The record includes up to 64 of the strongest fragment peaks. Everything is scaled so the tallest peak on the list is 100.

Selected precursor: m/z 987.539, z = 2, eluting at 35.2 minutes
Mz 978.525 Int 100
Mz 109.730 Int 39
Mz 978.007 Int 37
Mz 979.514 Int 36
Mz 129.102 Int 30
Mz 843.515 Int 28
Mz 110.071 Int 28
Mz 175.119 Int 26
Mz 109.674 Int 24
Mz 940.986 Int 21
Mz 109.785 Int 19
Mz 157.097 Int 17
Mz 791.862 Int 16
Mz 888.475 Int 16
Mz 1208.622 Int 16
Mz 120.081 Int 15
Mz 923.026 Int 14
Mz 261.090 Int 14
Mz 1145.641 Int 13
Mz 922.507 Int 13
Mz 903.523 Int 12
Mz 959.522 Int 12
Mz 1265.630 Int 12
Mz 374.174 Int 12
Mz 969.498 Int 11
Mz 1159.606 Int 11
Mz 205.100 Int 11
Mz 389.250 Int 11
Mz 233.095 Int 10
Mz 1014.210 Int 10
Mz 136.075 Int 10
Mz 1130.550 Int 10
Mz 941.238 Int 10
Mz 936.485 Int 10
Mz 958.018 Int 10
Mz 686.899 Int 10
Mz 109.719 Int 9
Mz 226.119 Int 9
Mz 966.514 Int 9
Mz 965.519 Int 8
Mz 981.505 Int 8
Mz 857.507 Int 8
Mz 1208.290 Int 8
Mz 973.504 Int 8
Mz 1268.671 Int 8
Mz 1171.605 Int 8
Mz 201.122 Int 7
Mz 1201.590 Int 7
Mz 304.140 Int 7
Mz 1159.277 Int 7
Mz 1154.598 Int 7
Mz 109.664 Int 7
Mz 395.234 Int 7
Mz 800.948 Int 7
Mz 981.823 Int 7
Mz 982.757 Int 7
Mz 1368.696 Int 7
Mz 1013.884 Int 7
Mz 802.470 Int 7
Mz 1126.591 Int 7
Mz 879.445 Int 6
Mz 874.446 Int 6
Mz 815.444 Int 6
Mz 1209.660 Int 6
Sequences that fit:
1) MELIDNINKTLKGDLTR	firm
Modifications: none | Elemental formula: C84H148N24O28S | Intensity explained: 26% | Bonds covered: 7 of 16 | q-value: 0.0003 | Source protein: Helicase domain protein (Amuc_1519, B2ULF3) | Measured neutral mass: 1973.063 Da | Stretches of unproven order: M1-E2, I4-D5, N6-K9, L11-D14, L15-T16
What each peak is:
| m/z | ion |
|---|---|
| 175.12 | y1 |
| 233.10 | a2 |
| 261.09 | b2 |
| 374.17 | b3 |
| 389.25 | y3 |
| 686.90 | y12²⁺ |
| 800.95 | y14²⁺ |
| 802.47 | y7 |
| 857.51 | y15²⁺ |
| 903.52 | y8 |
| 978.53 | precursor-H2O²⁺ |
| 1154.60 | b10-H2O |
| 1268.67 | b11-NH3 |

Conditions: The sample under study is from Akkermansia muciniphila ATCC BAA-835. Sample details: strain: MucT (ATCC BAA-835); material: cells; medium: basal medium; treatment: vehicle control; time: 12 h. The protein sample was treated with trypsin for digestion. Measured on Orbitrap Exploris 480 (HCD).